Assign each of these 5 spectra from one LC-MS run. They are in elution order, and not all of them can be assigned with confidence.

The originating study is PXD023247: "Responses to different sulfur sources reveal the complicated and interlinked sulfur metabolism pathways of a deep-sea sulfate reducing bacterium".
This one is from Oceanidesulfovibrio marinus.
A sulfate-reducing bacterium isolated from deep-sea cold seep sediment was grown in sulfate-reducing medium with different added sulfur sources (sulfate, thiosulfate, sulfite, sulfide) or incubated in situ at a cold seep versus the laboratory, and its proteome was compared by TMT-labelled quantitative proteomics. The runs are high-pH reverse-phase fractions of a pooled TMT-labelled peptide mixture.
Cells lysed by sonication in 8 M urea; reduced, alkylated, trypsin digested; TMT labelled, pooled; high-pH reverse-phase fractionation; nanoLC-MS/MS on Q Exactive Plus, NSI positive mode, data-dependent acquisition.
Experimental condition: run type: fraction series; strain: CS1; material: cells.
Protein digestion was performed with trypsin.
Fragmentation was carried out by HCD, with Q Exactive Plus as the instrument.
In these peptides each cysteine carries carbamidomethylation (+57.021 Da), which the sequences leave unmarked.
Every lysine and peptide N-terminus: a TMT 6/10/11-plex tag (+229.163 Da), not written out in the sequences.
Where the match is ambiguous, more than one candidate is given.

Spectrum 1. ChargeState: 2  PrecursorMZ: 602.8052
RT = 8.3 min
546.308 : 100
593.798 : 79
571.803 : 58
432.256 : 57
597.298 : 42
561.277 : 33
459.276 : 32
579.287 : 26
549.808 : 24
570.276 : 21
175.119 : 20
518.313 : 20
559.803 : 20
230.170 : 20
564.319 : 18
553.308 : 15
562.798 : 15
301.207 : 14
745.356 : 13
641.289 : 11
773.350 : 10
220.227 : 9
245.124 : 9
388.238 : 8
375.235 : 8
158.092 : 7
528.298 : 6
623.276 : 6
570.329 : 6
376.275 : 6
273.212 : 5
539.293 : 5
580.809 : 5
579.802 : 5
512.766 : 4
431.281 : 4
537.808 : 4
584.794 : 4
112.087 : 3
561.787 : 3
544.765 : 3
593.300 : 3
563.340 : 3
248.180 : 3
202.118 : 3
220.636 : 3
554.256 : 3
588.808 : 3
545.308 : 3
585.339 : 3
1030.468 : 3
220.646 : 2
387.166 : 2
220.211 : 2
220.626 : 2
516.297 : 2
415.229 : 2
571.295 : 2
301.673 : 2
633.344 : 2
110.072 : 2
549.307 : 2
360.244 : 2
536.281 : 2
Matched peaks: none
Rank 1: unknown
Measured neutral mass: 1203.596 Da

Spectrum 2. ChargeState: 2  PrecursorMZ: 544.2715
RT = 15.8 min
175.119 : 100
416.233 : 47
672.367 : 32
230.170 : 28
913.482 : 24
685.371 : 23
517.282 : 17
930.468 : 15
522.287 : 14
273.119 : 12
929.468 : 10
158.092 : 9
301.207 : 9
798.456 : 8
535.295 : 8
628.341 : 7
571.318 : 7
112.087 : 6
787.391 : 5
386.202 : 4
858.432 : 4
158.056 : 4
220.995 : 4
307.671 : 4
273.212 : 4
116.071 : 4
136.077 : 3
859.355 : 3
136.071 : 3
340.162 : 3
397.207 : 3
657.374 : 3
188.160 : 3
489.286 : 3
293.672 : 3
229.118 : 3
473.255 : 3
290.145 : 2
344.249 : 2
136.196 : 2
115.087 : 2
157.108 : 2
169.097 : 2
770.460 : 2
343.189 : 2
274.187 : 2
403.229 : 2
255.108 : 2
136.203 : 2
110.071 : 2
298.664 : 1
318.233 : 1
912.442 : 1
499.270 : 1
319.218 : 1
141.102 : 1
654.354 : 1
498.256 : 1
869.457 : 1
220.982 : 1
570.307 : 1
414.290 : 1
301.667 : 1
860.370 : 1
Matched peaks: none
Rank 1: none found
Measured neutral mass: 1086.528 Da
Part of the spectrum fits: ADTPALDR (2+), giving 175.119 is y_1, 290.145 is y_2, 403.229 is y_3, 416.233 is b_2, 517.282 is b_3, 571.318 is y_5, 672.367 is y_6, 685.371 is b_5, 787.391 is y_7, 798.456 is b_6, 913.482 is b_7

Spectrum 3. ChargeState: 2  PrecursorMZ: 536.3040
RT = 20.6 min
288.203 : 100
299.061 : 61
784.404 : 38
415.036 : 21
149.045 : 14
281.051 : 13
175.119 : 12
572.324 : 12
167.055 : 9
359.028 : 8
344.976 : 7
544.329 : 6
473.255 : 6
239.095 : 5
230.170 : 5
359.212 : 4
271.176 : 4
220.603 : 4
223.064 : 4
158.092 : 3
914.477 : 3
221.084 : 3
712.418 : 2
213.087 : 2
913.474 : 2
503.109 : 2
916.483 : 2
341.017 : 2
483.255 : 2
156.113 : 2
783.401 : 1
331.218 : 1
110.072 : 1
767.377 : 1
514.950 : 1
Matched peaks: 175.119 is y_1 +R, 288.203 is y_2 +L, 359.212 is b_1 +E, 473.255 is b_2 +N, 572.324 is b_3 +V, 784.404 is b_5 +PD, 158.092 is y_1-NH3, 271.176 is y_2-NH3, 483.255 is y_4-NH3, 767.377 is b_5-NH3, 331.218 is a_1, 544.329 is a_3, 213.087 is int. PD, 230.170 is tag ion
Rank 1: ENVPDLR
Confidence in the match: 0.65
Not ruled out: n/a
Measured neutral mass: 1070.593 Da

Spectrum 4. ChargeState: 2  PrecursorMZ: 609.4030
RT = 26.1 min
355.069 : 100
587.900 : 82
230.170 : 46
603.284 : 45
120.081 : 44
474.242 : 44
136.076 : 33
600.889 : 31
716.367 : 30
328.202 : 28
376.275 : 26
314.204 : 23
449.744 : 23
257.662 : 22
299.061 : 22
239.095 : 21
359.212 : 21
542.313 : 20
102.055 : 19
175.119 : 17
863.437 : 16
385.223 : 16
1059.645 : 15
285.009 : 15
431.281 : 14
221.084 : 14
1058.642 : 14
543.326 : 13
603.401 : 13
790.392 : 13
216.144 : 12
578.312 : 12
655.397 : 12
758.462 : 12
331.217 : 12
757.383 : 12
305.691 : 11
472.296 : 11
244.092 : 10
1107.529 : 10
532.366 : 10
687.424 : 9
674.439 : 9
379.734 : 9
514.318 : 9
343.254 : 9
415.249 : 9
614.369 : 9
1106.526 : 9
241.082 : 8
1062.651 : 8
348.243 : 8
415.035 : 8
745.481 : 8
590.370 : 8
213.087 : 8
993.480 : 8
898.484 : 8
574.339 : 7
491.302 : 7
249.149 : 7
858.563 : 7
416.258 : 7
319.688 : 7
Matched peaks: none
Rank 1: no reliable match
Measured neutral mass: 1216.791 Da
Part of the spectrum fits: ELAAAGVK (2+), giving 376.275 is y_1, 472.296 is b_2, 532.366 is y_3, 603.401 is y_4, 614.369 is b_4, 674.439 is y_5, 745.481 is y_6, 858.563 is y_7

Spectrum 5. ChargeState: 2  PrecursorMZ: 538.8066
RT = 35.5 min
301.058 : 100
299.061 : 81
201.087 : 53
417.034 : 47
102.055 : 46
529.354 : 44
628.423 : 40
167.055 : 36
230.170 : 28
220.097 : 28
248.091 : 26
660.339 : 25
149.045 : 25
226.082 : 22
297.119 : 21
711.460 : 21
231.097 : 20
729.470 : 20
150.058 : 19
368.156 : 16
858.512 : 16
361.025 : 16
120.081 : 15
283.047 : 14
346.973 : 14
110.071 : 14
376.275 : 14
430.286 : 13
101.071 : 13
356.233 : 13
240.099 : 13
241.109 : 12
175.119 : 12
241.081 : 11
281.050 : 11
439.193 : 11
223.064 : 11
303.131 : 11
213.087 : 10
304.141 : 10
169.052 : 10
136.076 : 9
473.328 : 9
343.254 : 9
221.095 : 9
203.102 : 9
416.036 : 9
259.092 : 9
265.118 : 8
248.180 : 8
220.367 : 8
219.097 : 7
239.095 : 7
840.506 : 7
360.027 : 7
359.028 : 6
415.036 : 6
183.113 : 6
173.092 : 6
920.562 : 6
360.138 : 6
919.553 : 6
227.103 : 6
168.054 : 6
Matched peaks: 219.097 is y_2 +EA, 343.254 is b_1 +L, 430.286 is b_2 +S, 529.354 is b_3 +V, 628.423 is b_4 +V, 729.470 is b_5 +T, 858.512 is b_6 +E, 201.087 is y_2-H2O, 711.460 is b_5-H2O, 840.506 is b_6-H2O, 102.055 is immonium E, 230.170 is tag ion
Rank 1: LSVVTEEA
Confidence in the match: 0.85
Not ruled out: n/a
Theoretical neutral mass: 1075.5964 Da | Share of listed intensity explained: 26% | Taxon: Oceanidesulfovibrio marinus | Measured neutral mass: 1075.599 Da